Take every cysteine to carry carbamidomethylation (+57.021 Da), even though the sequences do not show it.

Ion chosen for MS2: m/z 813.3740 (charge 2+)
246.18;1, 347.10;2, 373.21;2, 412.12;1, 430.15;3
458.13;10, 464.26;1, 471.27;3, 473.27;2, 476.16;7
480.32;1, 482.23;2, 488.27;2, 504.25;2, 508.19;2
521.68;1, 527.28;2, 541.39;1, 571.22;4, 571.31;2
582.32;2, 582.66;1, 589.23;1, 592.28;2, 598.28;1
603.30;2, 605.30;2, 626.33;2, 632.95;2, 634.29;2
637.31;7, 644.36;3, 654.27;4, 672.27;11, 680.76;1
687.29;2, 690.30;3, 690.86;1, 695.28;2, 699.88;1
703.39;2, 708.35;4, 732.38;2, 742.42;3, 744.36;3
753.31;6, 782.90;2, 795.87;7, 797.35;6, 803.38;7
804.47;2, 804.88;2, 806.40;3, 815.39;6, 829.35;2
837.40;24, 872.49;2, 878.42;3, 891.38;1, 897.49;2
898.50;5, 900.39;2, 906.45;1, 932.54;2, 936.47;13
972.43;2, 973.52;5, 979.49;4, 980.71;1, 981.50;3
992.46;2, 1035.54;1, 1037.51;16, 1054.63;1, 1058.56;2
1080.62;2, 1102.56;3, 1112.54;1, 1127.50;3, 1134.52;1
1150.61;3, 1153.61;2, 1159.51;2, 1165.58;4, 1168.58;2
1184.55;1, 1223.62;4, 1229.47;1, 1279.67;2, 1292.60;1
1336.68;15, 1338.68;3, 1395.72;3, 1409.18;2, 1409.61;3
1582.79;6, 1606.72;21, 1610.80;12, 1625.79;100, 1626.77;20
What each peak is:
- y7+, 837.40
- y9+, 1037.51
- y12+, 1336.68
- y8+, 936.47
- b6-H2O+, 672.27
- b4-H2O+, 458.13
- y5+, 637.31
- b5-H2O+, 571.22
- y6+, 708.35
- y10+, 1150.61
- b8-H2O+, 900.39
- y3+, 373.21
- b3+, 347.10
- b5+, 589.23
Putative IDs:
1. ECGELTVEATYEPK | 0.99
Modifications: only the fixed ones
Formula: C69H108N16O27S
Monoisotopic mass: 1624.7291 Da
Mass error: +2.7 ppm
Intensity explained: 24%
Backbone bonds with an ion: 9 of 13
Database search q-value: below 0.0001
Measured neutral mass: 1624.733 Da
Order not shown by the fragments: E1-C2, T10-Y11, E12-K14

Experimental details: Sample origin: Phytophthora nicotianae. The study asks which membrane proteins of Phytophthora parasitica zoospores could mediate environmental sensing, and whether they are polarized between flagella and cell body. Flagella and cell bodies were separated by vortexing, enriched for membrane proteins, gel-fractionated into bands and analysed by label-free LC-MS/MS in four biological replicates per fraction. Sample conditions: material: zoospore flagella membrane fraction; time: zoospore stage; medium: V8 liquid medium, then 2% water agar for 7 days, zoospores released in water; extract: membrane-enriched (Mem-PER), SDS-PAGE gel band in-gel tryptic digest. Digestion enzyme: trypsin. Source instrument: timsTOF Pro.